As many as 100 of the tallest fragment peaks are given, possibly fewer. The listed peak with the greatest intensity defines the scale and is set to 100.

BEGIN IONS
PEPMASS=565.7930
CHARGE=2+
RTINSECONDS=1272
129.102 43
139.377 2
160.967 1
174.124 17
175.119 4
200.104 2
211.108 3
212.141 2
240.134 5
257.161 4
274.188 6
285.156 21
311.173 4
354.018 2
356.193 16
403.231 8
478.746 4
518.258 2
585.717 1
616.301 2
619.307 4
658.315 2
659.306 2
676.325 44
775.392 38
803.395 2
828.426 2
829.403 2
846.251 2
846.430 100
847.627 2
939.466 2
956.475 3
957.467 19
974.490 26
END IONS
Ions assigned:
175.119 → y1 +R
274.188 → y2 +V
403.231 → y3 +E
518.258 → y4 +D
619.307 → y5 +T
676.325 → y6 +G
775.392 → y7 +V
846.430 → y8 +A
974.490 → y9 +Q
285.156 → b2 +[Carbamidomethyl]-VQ
356.193 → b3 +A
956.475 → b9
658.315 → y6-18
659.306 → y6-17
828.426 → y8-18
829.403 → y8-17
957.467 → y9-17
478.746 → y9-18^2+
129.102 → a1
257.161 → a2
200.104 → int QA
Call: [Carbamidomethyl]-VQAVGTDEVR (prob. 0.85)
Modified residues: carbamidomethylation on the N-terminus | Formula: C46H79N15O18 | Matched intensity: 89% | Cleavages seen: 9 of 9 | Protein's organism: Rattus norvegicus | Measured neutral mass: 1129.571 Da | Order not fixed by the main ion series: none

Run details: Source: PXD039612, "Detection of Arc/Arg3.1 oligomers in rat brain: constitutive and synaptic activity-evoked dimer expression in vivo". The material is from Rattus norvegicus. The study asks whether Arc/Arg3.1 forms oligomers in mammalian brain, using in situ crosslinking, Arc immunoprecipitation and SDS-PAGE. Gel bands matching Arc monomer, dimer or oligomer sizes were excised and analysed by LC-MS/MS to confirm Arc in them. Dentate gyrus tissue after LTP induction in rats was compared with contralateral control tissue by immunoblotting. Protease: trypsin. The fragmentation method was HCD, and the measurements were made on Orbitrap Exploris 480.